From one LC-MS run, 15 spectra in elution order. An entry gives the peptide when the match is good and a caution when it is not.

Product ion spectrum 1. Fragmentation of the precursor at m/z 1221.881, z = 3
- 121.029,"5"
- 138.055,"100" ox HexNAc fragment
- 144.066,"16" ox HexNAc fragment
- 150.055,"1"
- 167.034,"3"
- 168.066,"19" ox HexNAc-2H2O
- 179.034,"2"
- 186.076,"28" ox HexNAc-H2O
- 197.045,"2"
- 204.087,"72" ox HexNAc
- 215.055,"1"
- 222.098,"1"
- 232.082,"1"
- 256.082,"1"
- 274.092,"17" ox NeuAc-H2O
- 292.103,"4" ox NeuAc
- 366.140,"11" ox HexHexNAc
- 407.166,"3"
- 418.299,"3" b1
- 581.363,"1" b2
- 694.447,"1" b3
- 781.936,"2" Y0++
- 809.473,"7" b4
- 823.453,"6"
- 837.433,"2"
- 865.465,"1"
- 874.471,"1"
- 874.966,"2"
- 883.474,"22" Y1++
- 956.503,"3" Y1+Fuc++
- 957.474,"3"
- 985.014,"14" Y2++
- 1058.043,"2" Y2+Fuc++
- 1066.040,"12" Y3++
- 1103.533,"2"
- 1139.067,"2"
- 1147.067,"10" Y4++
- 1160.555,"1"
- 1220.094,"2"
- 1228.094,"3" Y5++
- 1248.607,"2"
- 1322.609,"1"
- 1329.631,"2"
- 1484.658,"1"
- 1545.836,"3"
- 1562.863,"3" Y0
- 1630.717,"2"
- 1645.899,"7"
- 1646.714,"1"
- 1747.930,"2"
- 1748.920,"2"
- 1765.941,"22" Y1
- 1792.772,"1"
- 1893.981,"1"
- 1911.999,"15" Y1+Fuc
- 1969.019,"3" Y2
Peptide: (+304.21)-LYLDHNN(+2100.76)LTR
Assignment confidence: 0.90
Explained intensity: 85% | Bonds covered: 4 of 9 | Protein match: Fibromodulin (FMOD, Q06828) | Residues: 160-169 | Precursor neutral mass: 3662.621 Da | Residues whose order the peaks leave open: H5-R10

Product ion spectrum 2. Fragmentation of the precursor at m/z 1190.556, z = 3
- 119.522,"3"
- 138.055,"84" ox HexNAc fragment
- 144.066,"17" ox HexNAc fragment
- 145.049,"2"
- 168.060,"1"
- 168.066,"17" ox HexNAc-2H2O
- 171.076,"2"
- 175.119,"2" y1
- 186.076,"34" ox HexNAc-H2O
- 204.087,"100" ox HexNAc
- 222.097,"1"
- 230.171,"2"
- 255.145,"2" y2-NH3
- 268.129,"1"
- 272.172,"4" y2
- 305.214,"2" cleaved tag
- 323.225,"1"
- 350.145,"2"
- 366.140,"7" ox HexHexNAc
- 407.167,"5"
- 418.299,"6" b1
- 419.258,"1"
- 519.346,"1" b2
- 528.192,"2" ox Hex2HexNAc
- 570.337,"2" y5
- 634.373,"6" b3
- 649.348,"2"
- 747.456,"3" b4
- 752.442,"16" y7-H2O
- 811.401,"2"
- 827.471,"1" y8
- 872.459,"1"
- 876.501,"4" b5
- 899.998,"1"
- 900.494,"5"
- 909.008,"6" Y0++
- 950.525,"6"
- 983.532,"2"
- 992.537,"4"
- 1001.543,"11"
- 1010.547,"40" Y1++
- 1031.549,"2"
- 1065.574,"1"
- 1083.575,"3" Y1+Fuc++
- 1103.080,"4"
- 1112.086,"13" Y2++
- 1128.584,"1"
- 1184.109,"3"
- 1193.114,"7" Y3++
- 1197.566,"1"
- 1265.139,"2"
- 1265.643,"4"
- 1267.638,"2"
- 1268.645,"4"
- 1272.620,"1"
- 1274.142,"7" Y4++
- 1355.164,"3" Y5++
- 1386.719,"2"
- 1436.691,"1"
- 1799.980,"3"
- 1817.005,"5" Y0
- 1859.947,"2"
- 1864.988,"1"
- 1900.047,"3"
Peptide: (+304.21)-ITDIENGSLANIPR, glycosylated (about 1753 Da of glycan, composition uncertain)
Assignment confidence: 0.90
Precursor neutral mass: 3568.646 Da

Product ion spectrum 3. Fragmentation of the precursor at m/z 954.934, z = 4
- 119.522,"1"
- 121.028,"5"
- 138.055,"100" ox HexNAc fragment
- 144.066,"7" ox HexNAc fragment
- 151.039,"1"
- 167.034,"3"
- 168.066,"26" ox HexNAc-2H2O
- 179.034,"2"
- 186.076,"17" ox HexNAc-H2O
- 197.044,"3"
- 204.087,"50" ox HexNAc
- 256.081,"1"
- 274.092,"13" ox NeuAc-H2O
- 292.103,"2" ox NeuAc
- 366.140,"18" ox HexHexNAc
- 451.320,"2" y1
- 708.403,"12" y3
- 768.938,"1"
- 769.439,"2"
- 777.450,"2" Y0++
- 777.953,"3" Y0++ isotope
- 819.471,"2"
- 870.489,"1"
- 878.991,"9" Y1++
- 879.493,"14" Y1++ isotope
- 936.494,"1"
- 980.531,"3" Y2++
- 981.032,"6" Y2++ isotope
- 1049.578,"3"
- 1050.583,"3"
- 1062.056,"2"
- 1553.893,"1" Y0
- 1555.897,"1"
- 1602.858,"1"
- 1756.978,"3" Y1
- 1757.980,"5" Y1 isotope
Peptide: (+304.21)-GGNVTLPC(+57.02)K(+304.21) plus an N-glycan near 2263 Da; its composition is open
Assignment confidence: 0.90
Precursor neutral mass: 3815.707 Da

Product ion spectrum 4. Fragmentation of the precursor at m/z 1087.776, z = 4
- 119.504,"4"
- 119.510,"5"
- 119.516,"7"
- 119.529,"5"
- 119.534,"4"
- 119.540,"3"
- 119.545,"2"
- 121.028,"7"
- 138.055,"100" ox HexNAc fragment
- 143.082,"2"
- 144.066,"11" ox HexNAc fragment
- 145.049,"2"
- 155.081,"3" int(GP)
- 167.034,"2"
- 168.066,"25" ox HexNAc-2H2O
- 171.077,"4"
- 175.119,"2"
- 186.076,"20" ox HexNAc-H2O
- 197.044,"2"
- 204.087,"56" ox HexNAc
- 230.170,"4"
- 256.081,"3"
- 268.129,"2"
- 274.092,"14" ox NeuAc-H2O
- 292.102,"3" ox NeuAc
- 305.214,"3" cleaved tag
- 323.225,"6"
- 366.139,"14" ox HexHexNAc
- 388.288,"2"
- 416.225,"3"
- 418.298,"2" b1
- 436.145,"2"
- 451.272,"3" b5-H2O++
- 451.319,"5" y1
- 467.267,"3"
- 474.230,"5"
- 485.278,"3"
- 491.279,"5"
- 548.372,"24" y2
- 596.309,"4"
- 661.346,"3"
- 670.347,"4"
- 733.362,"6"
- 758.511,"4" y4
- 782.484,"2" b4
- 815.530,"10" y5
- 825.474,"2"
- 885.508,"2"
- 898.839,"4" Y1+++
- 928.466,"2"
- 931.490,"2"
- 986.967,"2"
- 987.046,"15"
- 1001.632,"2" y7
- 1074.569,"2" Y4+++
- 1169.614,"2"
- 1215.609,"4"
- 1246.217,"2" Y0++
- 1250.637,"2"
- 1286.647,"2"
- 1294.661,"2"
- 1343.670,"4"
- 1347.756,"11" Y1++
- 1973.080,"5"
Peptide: (+304.21)-LHINHNNLTESVGPLPK(+304.21) carrying about 1857 Da of N-glycan of unsettled composition
Assignment confidence: 0.90
Precursor neutral mass: 4347.075 Da

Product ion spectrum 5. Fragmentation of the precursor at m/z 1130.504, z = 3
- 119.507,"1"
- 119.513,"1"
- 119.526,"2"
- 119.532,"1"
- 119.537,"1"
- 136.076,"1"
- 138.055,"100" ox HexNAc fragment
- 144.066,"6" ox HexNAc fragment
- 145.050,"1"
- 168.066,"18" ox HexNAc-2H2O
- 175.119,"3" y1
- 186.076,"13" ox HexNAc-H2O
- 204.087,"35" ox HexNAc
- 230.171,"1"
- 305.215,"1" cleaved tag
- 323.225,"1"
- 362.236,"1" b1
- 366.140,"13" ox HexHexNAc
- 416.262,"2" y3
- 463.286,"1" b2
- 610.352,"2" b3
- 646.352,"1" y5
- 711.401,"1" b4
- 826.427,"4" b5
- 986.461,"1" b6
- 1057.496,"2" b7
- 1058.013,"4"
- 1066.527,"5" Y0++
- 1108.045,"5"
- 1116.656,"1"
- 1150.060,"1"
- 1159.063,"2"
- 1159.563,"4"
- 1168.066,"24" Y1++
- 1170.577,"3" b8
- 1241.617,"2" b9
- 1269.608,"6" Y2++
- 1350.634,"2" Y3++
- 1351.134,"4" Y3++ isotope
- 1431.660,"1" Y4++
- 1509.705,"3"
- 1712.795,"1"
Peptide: (+304.21)-GTFTDC(+57.02)ALAN(+1257.45)MTEQIR
Assignment confidence: 0.90
Explained intensity: 88% | Bonds covered: 12 of 15 | Protein match: Collagen alpha-2(VI) chain (COL6A2, P12110) | Residues: 131-146 | Precursor neutral mass: 3388.490 Da | Residues whose order the peaks leave open: N10-M11, T12-E13, Q14-I15

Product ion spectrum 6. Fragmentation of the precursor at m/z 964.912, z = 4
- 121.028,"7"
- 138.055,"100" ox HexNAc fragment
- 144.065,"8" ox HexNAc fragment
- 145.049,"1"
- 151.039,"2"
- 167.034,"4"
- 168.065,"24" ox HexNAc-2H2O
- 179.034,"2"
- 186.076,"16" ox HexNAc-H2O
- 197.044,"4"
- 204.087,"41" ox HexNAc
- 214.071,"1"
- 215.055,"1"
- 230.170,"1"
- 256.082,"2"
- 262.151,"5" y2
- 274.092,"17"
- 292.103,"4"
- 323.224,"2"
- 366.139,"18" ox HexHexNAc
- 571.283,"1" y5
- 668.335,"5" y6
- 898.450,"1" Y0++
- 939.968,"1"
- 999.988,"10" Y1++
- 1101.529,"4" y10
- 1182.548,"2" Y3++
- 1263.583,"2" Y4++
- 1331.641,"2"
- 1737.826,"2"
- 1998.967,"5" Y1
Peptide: (+304.21)-FENQTGFPPPDSR plus an N-glycan near 2061 Da; its composition is open
Assignment confidence: 0.90
Precursor neutral mass: 3855.619 Da

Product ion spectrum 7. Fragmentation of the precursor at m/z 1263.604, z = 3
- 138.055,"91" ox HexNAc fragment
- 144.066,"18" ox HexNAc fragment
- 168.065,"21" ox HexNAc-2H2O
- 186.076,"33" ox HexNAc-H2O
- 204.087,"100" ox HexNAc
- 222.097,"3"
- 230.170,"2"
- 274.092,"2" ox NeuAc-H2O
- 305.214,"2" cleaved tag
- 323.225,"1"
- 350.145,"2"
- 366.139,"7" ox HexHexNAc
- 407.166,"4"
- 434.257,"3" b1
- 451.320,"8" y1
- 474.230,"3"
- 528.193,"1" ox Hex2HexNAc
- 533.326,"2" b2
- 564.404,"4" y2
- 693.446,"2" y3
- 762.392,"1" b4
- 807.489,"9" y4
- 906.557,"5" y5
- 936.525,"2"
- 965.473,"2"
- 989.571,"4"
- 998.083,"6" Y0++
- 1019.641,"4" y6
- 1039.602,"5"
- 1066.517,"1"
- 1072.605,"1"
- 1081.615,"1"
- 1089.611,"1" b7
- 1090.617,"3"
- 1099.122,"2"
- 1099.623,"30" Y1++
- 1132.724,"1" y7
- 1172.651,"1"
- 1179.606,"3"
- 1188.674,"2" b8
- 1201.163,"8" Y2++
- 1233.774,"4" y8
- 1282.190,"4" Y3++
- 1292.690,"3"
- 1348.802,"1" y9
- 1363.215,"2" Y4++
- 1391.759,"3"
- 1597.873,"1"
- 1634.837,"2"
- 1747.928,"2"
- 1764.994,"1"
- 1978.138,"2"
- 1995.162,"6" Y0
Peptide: (+304.21)-EVNDTLLVNELK(+304.21), glycosylated (about 1793 Da of glycan, composition uncertain), taking the precursor as the M+1 isotope peak
Assignment confidence: 0.90
Precursor neutral mass: 3787.790 Da

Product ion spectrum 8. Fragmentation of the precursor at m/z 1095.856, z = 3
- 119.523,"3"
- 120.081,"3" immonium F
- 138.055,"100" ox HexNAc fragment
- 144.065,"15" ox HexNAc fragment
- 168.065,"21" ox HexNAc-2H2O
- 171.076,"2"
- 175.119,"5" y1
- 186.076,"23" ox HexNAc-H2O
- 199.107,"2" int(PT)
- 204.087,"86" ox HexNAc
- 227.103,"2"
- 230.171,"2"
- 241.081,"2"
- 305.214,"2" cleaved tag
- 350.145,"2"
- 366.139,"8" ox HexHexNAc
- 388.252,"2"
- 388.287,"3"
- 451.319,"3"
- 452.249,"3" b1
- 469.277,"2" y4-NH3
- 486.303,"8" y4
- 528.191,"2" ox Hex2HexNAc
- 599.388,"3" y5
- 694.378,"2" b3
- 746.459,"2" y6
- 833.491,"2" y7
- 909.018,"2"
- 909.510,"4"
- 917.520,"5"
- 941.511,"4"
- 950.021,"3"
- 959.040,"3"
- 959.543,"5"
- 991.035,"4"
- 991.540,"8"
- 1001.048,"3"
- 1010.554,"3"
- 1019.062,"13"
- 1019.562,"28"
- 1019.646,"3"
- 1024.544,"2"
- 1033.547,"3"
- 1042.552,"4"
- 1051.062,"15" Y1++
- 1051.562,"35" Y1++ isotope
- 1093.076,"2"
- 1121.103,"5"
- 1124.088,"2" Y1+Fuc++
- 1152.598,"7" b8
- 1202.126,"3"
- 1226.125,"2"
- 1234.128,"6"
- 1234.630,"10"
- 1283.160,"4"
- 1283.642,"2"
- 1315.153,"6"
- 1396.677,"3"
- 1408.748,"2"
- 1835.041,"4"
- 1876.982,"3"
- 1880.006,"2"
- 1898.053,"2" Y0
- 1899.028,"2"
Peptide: (+304.21)-M(+15.99)IENGSLSFLPTLR carrying about 1388 Da of N-glycan of unsettled composition
Assignment confidence: 0.90
Precursor neutral mass: 3284.546 Da

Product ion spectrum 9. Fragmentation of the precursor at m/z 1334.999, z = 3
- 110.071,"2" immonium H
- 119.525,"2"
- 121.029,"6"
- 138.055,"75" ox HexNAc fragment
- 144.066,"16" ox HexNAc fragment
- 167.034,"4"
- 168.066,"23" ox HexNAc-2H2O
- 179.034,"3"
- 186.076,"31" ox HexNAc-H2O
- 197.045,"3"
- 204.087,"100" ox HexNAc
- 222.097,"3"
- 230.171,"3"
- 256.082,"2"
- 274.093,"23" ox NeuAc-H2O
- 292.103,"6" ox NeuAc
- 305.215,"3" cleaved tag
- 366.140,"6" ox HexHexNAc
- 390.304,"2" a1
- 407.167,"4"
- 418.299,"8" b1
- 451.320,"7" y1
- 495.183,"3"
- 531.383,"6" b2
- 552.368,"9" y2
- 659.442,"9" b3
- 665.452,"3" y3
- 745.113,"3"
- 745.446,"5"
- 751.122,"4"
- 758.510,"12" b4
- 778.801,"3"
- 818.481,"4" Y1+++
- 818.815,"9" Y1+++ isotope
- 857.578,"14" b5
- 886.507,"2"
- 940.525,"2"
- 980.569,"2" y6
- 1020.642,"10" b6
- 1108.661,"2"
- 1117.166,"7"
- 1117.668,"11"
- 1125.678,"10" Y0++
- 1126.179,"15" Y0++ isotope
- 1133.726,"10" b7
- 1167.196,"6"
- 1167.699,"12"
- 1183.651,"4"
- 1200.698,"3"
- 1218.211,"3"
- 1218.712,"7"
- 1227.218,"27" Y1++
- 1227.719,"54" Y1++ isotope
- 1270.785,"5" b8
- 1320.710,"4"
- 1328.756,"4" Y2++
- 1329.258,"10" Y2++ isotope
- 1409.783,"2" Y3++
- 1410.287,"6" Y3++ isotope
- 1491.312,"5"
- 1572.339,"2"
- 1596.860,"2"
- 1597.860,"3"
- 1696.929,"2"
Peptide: (+304.21)-LLQVVYLHSNN(+1751.62)ITK(+304.21) with an M+1 precursor
Assignment confidence: 0.90
Explained intensity: 81% | Bonds covered: 11 of 13 | Protein match: Biglycan (BGN, P21810) | Residues: 301-314 | Precursor neutral mass: 4001.975 Da (M+1 peak) | Residues whose order the peaks leave open: S9-N11

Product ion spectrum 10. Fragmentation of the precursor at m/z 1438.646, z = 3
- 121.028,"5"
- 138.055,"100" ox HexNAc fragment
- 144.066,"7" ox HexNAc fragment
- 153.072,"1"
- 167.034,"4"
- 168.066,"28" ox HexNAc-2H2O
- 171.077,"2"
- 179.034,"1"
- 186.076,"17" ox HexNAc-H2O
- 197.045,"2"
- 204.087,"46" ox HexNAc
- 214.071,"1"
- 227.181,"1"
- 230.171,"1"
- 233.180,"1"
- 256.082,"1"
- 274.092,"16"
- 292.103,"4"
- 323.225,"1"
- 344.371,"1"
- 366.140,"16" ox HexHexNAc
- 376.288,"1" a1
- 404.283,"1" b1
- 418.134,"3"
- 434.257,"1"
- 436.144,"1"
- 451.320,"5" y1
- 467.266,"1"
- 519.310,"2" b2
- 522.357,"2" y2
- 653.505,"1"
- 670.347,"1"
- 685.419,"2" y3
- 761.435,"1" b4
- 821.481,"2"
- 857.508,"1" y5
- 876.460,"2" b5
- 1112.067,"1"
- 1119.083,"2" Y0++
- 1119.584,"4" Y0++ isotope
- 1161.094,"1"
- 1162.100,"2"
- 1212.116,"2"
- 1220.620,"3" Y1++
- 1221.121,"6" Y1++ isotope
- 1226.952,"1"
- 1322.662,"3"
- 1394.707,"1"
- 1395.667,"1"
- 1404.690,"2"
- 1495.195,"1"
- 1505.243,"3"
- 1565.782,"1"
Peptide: (+304.21)-VDLEDFENNTAYAK(+304.21) carrying about 2077 Da of N-glycan of unsettled composition
Assignment confidence: 0.90
Precursor neutral mass: 4312.916 Da

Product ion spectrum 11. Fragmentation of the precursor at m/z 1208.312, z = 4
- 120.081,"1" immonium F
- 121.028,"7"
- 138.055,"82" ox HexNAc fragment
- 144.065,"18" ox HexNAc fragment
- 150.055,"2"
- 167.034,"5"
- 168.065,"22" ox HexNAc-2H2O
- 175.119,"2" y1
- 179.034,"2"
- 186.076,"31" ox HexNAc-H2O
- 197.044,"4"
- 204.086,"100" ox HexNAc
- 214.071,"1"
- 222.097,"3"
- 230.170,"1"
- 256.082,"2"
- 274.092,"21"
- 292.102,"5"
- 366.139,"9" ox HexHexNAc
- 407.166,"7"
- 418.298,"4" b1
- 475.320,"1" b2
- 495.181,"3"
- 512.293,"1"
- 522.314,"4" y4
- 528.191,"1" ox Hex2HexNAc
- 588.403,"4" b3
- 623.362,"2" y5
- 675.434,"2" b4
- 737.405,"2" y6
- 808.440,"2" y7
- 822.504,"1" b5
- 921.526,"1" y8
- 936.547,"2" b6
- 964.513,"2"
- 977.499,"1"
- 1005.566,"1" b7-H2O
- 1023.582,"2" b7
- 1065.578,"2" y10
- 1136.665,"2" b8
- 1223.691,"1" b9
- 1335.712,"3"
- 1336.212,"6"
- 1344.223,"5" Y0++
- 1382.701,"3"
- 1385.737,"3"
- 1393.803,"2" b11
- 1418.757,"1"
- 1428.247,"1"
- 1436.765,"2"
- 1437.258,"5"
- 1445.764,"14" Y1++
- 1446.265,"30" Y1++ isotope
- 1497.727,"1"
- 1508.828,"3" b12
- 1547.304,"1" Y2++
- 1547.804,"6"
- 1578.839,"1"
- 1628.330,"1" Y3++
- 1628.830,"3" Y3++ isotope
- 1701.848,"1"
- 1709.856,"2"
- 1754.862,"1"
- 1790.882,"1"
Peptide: (+304.21)-LGLSFNSISAVDNGSLANTPHLR, glycosylated (about 2143 Da of glycan, composition uncertain)
Assignment confidence: 0.90
Precursor neutral mass: 4829.219 Da

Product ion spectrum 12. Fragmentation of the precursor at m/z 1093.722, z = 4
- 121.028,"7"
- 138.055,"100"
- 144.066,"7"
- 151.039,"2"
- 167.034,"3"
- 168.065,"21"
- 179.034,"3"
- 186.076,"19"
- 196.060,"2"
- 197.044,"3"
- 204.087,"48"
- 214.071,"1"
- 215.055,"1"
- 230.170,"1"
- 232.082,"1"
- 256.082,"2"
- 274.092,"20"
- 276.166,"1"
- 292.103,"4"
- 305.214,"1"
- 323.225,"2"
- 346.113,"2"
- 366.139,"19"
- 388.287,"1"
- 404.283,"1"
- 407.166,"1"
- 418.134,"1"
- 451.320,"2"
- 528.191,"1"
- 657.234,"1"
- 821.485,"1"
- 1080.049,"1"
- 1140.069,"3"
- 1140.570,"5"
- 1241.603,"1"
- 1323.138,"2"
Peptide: not identified
Precursor neutral mass: 4370.859 Da

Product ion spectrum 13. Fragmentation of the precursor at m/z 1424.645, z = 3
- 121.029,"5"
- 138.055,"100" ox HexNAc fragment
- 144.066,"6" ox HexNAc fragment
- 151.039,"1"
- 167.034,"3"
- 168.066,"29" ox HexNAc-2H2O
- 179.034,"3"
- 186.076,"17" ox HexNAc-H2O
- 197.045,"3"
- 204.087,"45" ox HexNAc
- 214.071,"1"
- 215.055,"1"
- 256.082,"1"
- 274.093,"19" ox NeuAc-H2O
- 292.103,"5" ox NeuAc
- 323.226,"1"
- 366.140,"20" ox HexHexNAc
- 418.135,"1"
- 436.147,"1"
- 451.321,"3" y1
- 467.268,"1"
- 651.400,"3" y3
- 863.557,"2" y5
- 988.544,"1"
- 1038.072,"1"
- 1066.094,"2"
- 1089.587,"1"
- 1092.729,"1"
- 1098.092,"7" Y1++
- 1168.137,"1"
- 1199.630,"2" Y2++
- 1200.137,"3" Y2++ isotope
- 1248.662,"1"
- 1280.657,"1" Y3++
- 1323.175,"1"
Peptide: (+304.21)-N(+2278.81)M(+15.99)TLFSDLVAEK(+304.21) with an M+1 precursor
Assignment confidence: 0.90
Explained intensity: 89% | Bonds covered: 3 of 11 | Protein match: Collagen alpha-2(VI) chain (COL6A2, P12110) | Residues: 785-796 | Precursor neutral mass: 4270.913 Da (M+1 peak) | Residues whose order the peaks leave open: N1-D7, L8-V9, A10-E11

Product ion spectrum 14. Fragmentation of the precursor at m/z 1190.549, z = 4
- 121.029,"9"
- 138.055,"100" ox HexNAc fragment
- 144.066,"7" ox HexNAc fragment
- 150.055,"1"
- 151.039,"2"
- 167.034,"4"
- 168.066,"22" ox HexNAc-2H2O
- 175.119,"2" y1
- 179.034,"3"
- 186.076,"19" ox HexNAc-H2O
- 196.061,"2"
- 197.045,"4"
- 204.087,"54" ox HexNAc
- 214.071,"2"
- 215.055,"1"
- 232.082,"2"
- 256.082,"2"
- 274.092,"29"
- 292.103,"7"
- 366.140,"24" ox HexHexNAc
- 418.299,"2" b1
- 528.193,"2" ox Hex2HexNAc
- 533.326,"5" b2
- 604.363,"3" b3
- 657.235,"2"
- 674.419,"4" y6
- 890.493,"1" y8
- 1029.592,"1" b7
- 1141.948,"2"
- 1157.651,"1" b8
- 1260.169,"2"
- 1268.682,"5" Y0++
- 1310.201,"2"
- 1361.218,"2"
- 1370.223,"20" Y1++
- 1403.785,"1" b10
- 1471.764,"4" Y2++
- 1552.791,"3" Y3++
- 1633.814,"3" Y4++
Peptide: (+304.21)-LDAPTNLQFVNETDSTVLVR with an N-glycan of about 2223 Da, composition not settled
Assignment confidence: 0.90
Precursor neutral mass: 4758.167 Da

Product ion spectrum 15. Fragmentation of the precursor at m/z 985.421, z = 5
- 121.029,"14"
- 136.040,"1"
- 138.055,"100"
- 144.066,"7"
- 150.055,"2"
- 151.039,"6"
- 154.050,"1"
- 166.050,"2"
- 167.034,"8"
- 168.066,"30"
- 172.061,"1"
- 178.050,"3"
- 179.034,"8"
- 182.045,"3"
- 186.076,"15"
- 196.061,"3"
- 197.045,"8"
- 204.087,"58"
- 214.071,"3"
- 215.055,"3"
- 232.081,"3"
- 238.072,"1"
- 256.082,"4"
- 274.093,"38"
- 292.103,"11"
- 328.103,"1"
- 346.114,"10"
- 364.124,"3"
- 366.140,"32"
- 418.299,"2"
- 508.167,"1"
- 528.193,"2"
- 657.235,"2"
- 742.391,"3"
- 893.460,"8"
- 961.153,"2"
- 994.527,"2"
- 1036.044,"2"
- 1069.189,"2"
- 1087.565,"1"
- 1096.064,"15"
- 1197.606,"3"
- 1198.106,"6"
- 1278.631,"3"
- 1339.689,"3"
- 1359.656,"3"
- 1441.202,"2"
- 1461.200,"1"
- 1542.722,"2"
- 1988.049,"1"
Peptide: unassigned
Precursor neutral mass: 4922.069 Da

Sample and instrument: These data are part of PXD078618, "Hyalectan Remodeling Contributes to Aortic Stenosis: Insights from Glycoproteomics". The origin of the sample is Homo sapiens. Experimental condition: material: aortic valve leaflet; extract: guanidine HCl extract, glycopeptide enriched (HILIC-Z); multiplexed groups: control valve, noncalcified and calcified regions of diseased valve, pooled reference. Protein digestion was performed with trypsin. Mass spectrometer Orbitrap Ascend, fragmentation HCD.